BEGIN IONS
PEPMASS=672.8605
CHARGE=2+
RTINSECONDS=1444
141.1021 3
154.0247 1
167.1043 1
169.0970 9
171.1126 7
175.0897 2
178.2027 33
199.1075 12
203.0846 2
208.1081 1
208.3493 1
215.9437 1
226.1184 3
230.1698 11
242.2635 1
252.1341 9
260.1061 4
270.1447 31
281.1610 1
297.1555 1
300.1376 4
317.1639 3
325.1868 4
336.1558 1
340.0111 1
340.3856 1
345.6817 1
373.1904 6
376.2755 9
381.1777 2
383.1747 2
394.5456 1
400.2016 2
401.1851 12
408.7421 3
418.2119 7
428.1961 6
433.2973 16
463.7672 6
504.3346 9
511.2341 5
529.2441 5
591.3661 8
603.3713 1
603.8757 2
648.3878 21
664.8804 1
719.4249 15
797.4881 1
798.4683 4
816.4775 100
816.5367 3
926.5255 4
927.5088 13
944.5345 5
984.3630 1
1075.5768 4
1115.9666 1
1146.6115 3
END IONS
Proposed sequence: TPAMQPAGSAGK[+229.1629]
Probability: 0.99
Formula: C54[13C]4H98N15[15N]O18S
Mass error: -0.4 ppm
Share of listed intensity explained: 83%
Bonds covered: 10 of 11
Observed mass: 1343.706 Da
Fragment ions:
int. PA-CO: 141.1021
int. PA: 169.0970
a2: 171.1126
int. AM-CO: 175.0897
b2: 199.1075
int. AM: 203.0846
int. QP: 226.1184
tag ion: 230.1698
b3-H2O: 252.1341
int. MQ: 260.1061
b3: 270.1447
int. QPA: 297.1555
int. PAM: 300.1376
a4: 373.1904
y1: 376.2755
b4-H2O: 383.1747
b4: 401.1851
y7^2+: 408.7421
int. PAMQ: 428.1961
y2: 433.2973
y8-H2O^2+: 463.7672
y3: 504.3346
b5-H2O: 511.2341
b5: 529.2441
y4: 591.3661
y5: 648.3878
y6: 719.4249
y7-H2O: 798.4683
y7: 816.4775
y8-H2O: 926.5255
y8-NH3: 927.5088
y8: 944.5345
y9: 1075.5768
y10: 1146.6115

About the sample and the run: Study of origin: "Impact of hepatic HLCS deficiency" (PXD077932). Sample species: Mus musculus. Sample details: run type: fraction series; material: liver; genotype: Hlcs floxed; time: 24 h fasted; tmt mix: eGFP-injected control and iCre-injected Hlcs liver knockout; fraction: 10. The proteins had been digested by trypsin. Data were collected with HCD fragmentation on Orbitrap Fusion Lumos.